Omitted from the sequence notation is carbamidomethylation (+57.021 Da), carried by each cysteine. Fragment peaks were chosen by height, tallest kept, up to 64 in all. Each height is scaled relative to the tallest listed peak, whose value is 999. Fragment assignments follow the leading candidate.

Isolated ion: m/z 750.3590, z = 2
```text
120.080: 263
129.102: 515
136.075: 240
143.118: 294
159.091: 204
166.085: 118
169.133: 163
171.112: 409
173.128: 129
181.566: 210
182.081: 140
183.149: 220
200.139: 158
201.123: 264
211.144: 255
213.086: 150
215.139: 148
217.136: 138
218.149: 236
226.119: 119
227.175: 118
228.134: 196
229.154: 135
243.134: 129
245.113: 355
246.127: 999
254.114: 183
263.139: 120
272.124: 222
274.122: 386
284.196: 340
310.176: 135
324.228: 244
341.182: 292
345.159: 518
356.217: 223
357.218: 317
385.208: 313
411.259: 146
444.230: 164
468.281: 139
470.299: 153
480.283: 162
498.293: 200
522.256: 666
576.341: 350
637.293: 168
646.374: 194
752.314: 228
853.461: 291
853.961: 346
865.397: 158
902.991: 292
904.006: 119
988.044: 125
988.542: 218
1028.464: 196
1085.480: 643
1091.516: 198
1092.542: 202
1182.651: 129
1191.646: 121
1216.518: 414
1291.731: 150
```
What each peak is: 182.081 -> y1 +Y; 310.176 -> y2 +K; 522.256 -> y4 +PD; 637.293 -> y5 +D; 752.314 -> y6 +D; 865.397 -> y7 +I; 1028.464 -> y8 +Y; 1085.480 -> y9 +G; 1216.518 -> y10 +M; 171.112 -> b2 +GI; 284.196 -> b3 +I; 143.118 -> a2; 341.182 -> int. PDK; 136.075 -> Y immonium
Top candidate: GIIMGYIDDPDKY
Match confidence: 99%
Modifications: none
Precursor error: +1.4 ppm
Explained intensity: 27%
Bonds covered: 10 of 12
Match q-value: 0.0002
From protein: RAB11-binding protein RELCH (RELCH, Q9P260)
Position in protein: 665-677
Stretches of unproven order: G1-I2, P10-D11

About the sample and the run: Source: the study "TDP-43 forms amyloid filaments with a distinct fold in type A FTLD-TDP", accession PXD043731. Sample origin: Homo sapiens. Digested with chymotrypsin. MS2 spectra: HCD, acquired on Orbitrap Eclipse.